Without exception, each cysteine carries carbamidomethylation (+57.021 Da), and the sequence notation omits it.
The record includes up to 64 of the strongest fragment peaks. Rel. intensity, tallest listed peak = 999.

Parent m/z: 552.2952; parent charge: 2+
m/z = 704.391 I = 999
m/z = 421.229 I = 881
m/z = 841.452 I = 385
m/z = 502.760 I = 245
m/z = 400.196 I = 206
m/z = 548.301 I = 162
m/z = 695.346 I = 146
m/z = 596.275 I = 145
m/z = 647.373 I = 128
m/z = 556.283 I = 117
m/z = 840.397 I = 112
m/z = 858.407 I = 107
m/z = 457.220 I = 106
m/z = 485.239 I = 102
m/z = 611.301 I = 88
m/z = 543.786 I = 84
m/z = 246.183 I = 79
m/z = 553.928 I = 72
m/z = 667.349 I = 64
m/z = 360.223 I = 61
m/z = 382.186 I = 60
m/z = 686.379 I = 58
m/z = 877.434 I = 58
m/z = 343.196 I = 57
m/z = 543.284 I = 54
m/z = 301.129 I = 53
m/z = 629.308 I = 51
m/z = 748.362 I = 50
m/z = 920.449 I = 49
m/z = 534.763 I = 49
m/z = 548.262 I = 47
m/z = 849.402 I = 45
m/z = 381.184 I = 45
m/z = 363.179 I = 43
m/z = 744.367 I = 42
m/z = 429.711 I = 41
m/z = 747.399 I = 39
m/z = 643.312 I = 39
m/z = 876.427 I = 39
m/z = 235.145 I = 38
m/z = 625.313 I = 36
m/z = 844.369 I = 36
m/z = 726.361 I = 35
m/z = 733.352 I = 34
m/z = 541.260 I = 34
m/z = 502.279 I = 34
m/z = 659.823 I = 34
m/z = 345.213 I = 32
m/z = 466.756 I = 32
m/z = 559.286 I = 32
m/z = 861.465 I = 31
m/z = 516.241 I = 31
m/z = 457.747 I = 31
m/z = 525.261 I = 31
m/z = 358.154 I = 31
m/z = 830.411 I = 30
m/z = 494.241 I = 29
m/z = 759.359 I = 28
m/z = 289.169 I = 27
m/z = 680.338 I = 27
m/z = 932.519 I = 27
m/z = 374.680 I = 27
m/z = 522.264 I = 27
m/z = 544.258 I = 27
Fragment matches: 235.145 is a2; 246.183 is y2; 301.129 is int YH; 343.196 is y3-NH3; 360.223 is y3; 381.184 is int HGVS; 382.186 is b3-H2O; 400.196 is b3; 421.229 is y8^2; 429.711 is b8^2; 457.220 is b4; 494.241 is y9-NH3^2; 502.760 is y9^2; 543.284 is prec-H2O^2; 543.786 is prec-NH3^2; 548.301 is y5; 556.283 is b5; 625.313 is b6-H2O; 643.312 is b6; 647.373 is y6; 686.379 is y7-H2O; 704.391 is y7; 726.361 is b7-H2O; 744.367 is b7; 830.411 is a8; 840.397 is b8-H2O; 841.452 is y8; 858.407 is b8
ID: VYHGVSTNVK - very strong
PTMs: none | Formula: C49H78N14O15 | Bond coverage: 8 of 9 | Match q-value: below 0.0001 | Residues the ladder does not order: V9-K10

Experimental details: The sample comes from Flavobacterium sp. F52. enzyme=trypsin. Data acquired on Orbitrap Fusion.